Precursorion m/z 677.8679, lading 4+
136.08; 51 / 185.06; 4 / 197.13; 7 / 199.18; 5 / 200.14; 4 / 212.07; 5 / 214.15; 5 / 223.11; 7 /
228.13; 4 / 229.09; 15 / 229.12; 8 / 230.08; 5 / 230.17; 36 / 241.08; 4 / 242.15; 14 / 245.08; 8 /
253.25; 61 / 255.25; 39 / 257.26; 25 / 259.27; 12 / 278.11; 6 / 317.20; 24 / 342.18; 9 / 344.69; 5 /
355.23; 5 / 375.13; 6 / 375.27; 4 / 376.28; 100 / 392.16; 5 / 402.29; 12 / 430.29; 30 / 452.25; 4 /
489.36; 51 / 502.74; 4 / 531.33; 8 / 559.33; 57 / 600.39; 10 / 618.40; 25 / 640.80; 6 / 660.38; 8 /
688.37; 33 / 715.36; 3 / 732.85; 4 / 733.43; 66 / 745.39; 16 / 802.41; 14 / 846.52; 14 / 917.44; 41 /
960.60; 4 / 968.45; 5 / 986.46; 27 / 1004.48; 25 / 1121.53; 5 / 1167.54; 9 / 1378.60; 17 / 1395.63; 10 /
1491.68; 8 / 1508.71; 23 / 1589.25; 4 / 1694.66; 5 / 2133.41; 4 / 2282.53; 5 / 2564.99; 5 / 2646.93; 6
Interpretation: (+229.16)-SIEEGGDSYNNLIQLIDELK(+229.16)
Probability: 50%
Not ruled out: (+229.16)-SIEEGGDSYNNLLQLIDELK(+229.16), 50%
These differ only by I and L, which have the same mass.
Fragment annotation (best match): 376.28 y1, 489.36 y2, 618.40 y3, 733.43 y4, 846.52 y5, 317.20 b1, 430.29 b2, 559.33 b3, 688.37 b4, 745.39 b5, 802.41 b6, 917.44 b7, 1004.48 b8, 1167.54 b9, 1395.63 b11, 1508.71 b12, 600.39 y3-H2O, 986.46 b8-H2O, 1378.60 b11-NH3, 1491.68 b12-NH3, 402.29 a2, 531.33 a3, 660.38 a4, 200.14 NL-CO internal, 214.15 IQ-CO internal, 228.13 NL internal, 229.09 NN internal, 229.12 ID internal, 230.08 GGD internal, 242.15 IQ internal, 245.08 DE internal, 278.11 YN internal, 342.18 NNL internal, 355.23 LIQ internal, 392.16 YNN internal, 136.08 imm Y, 230.17 tag ion

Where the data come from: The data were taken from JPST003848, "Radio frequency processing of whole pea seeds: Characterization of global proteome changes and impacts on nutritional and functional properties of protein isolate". The biological source of the sample is Lathyrus oleraceus subsp. oleraceus. Experimental condition: material: seed protein isolate. Peptides were generated by digestion with trypsin. Run on Q Exactive.